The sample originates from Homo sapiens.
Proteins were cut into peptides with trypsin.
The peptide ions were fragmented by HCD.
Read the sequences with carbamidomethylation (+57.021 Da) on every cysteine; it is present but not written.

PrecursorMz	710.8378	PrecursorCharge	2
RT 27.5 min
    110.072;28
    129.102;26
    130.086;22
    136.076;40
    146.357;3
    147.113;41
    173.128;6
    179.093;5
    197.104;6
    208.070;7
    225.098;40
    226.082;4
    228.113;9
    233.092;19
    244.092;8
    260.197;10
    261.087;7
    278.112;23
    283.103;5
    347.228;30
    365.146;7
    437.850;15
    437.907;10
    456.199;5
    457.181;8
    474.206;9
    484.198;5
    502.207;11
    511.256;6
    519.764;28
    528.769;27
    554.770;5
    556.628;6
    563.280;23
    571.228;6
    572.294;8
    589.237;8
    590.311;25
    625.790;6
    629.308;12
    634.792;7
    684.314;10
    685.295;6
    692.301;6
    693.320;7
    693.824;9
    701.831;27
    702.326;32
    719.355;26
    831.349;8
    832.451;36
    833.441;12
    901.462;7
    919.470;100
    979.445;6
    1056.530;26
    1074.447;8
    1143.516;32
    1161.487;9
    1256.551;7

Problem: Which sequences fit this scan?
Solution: YNSHSLENESIK
How sure: confident, 99%

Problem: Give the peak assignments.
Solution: 110.07 = imm(H); 129.10 = y1-18; 130.09 = y1-17; 136.08 = imm(Y); 147.11 = y1; 197.10 = internal SH-28; 225.10 = internal SH; 226.08 = internal EN-18; 244.09 = internal EN; 260.20 = y2; 261.09 = b2-17; 278.11 = b2; 347.23 = y3; 365.15 = b3; 474.21 = a4; 484.20 = b4-18; 502.21 = b4; 519.76 = y9-18(2+); 528.77 = y9(2+); 563.28 = y10-18(2+); 571.23 = b5-18; 589.24 = b5; 590.31 = y5; 629.31 = y11(2+); 684.31 = b6-18; 685.30 = b6-17; 701.83 = precursor-18(2+); 702.33 = b6; 719.36 = y6; 832.45 = y7; 901.46 = y8-18; 919.47 = y8; 1056.53 = y9; 1074.45 = b9; 1161.49 = b10; 1256.55 = b11-18

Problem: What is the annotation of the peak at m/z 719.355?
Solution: The ion observed at m/z 719.355 is y6. It represents the last 6 residues (ENESIK), charge 1+.

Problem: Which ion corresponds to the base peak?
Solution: The peak at m/z 919.470 is assigned to y8, which represents the last 8 residues (SLENESIK), charge 1+.

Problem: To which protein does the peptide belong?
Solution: Myotubularin (MTM1, Q13496), residues 9 to 20.

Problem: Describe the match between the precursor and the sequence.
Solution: Computed m/z 710.8388, giving -1.4 ppm error.